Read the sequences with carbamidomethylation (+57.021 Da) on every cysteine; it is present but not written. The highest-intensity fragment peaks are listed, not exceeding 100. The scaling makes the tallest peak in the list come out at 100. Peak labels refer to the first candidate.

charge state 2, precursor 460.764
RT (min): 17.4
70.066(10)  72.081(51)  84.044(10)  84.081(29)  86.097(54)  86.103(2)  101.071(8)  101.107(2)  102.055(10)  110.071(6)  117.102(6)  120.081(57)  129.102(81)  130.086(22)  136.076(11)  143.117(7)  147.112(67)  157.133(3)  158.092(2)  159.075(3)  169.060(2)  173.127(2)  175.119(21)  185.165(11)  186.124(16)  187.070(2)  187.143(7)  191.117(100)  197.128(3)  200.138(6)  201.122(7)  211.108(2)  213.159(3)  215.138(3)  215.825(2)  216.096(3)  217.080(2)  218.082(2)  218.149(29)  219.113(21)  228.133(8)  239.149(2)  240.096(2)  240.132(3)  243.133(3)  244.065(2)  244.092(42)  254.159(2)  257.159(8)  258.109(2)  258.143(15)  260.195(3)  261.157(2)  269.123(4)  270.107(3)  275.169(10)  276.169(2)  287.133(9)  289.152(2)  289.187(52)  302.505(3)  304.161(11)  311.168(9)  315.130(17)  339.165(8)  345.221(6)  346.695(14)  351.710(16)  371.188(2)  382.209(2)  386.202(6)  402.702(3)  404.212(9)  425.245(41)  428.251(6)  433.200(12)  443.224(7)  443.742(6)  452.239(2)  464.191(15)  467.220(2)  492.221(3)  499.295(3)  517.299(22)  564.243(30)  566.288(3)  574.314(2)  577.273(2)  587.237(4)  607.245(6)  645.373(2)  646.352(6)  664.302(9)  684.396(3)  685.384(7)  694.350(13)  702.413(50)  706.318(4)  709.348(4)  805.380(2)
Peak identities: 147.112 -> y1 +K | 275.169 -> y2 +Q | 404.212 -> y3 +E | 517.299 -> y4 +L | 702.413 -> y6 +GK | 351.710 -> y6++ | 425.245 -> y7++ +F | 219.113 -> b2 +AF | 646.352 -> b6 | 129.102 -> y1-H2O | 130.086 -> y1-NH3 | 257.159 -> y2-H2O | 258.143 -> y2-NH3 | 386.202 -> y3-H2O | 684.396 -> y6-H2O | 685.384 -> y6-NH3 | 191.117 -> a2 | 186.124 -> int. GK | 215.138 -> int. LE-CO | 240.096 -> int. EQ-H2O | 243.133 -> int. LE | 258.109 -> int. EQ | 428.251 -> int. GKLE | 84.044 -> imm(E-H2O) | 84.081 -> imm(K-NH3) | 86.097 -> imm(L/I) | 101.071 -> imm(Q) | 101.107 -> imm(K) | 102.055 -> imm(E) | 120.081 -> imm(F)
Likeliest peptide: AFGKLEQK
P(correct): 99%
Close rivals: n/a
Modifications: none | Matched intensity: 55% | Cleavages seen: 6 of 7 | Protein match: Uncharacterized protein (100118565, A0A7M6UW47) | Protein's organism: Nasonia vitripennis | Neutral mass: 919.513 Da | Order not fixed by the main ion series: G3-K4

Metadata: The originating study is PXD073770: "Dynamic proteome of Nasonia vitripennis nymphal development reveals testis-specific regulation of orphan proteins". The biological source of the sample is Nasonia vitripennis. The digesting enzyme was trypsin. Data were collected on Q Exactive HF.